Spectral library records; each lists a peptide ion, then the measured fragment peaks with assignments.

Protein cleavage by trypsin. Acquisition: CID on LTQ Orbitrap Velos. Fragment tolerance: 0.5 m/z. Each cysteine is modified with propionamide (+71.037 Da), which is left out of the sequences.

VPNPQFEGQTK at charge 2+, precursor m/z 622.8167
(212.00 60)
(233.06 37)
(248.17 33) y2
(261.13 40)
(311.18 55) b3
(433.23 98) y4
(467.89 227) y8++
(484.54 47)
(488.13 35)
(490.27 30)
(493.23 85)
(507.62 82)
(508.31 50) a5
(512.57 29)
(516.01 80)
(516.82 53)
(518.26 65) b5-H2O
(524.88 261) y9++
(530.31 29)
(536.23 32) b5
(556.11 49)
(557.49 52)
(562.28 87) y5
(563.26 33) y5 iso1
(564.57 40)
(573.43 953) y10++
(574.29 157)
(586.53 36)
(591.41 48)
(600.34 40)
(601.34 138)
(602.25 34)
(603.22 47)
(604.71 56)
(605.56 161)
(606.34 40)
(609.87 264)
(613.72 295) prec-H2O++
(614.43 1000)
(677.61 99)
(696.48 397)
(697.13 117)
(709.36 110) y6
(710.28 36) y6 iso1
(724.22 44)
(724.99 37)
(728.36 174)
(729.31 45)
(749.45 105)
(776.58 38)
(812.41 56) b7
(813.42 29) b7 iso1
(816.58 44)
(837.48 35) y7
(856.44 109)
(934.47 734) y8
(935.51 343) y8 iso1
(936.50 102)
(985.47 146)
(986.49 33)
(997.50 43) b9
(1048.51 199) y9
(1049.54 119) y9 iso1
(1050.59 33)
Certainty: near certain

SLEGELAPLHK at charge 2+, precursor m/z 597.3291
(173.10 70) a2
(201.04 86) b2
(233.09 45)
(261.10 52)
(284.10 48) y2
(330.15 62) b3
(411.19 43)
(432.57 55)
(441.31 37)
(458.59 46)
(467.65 70)
(476.32 89) y4-H2O
(482.28 46)
(488.43 458) y9-H2O++
(494.30 1000) y4
(495.29 155) y4 iso1
(497.40 580) y9++
(498.28 126)
(500.28 36)
(504.39 43)
(516.28 109) b5
(539.30 185)
(540.42 60)
(547.49 74)
(553.55 69)
(554.41 39)
(565.33 592) y5
(566.40 118) y5 iso1
(569.14 42)
(571.03 59)
(575.51 56)
(579.41 135)
(585.36 42)
(587.50 147)
(588.53 360) prec-H2O++
(611.26 153) b6-H2O
(612.26 42) b6-H2O iso1
(629.35 83) b6
(672.33 57) a7
(678.43 508) y6
(679.44 110) y6 iso1
(682.34 351) b7-H2O
(683.50 55) b7-H2O iso1
(700.34 235) b7
(701.35 57) b7 iso1
(720.33 92)
(732.49 43)
(773.26 39)
(779.64 91)
(780.41 42)
(788.11 91)
(789.03 78)
(807.49 130) y7
(808.49 46) y7 iso1
(821.41 175)
(864.48 563) y8
(865.47 190) y8 iso1
(910.40 50) b9
(934.46 230)
(975.53 43) y9-H2O
(993.54 338) y9
(994.56 119) y9 iso1
(1047.57 201) b10
(1048.62 84) b10 iso1
Certainty: near certain